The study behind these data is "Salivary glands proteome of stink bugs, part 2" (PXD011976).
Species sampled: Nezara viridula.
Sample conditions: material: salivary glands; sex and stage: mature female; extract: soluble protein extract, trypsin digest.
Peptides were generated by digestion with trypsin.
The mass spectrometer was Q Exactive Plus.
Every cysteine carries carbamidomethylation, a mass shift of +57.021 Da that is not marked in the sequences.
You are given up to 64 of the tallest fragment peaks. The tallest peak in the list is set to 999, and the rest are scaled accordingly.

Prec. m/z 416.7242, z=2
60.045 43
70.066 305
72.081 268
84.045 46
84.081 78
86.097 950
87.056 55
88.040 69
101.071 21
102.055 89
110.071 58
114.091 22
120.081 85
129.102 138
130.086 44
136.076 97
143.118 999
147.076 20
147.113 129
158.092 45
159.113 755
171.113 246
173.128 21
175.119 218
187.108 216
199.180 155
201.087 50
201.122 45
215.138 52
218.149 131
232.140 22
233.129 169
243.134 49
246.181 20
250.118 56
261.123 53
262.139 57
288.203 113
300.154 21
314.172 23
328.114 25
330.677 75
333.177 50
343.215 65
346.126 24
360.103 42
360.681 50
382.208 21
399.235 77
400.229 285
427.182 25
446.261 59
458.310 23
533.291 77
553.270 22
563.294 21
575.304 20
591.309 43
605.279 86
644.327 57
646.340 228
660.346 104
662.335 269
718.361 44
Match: SVAELADK
ID confidence: highly likely
Alternatives: none found
Modified residues: none | Molecular formula: C35H61N9O14 | Monoisotopic mass: 831.4338 Da | Precursor error: +0.1 ppm | Explained intensity: 42% | Organism: Nezara viridula
Explained peaks:
mz,ion
147.11,y1
262.14,y2
333.18,y3
446.26,y4
575.30,y5
646.34,y6
187.11,b2
129.10,y1-H2O
130.09,y1-NH3
60.05,a1
159.11,a2
300.15,int VAE
314.17,int AEL
72.08,immonium V
84.05,immonium E-H2O
84.08,immonium K-NH3
86.10,immonium L/I
88.04,immonium D
102.06,immonium E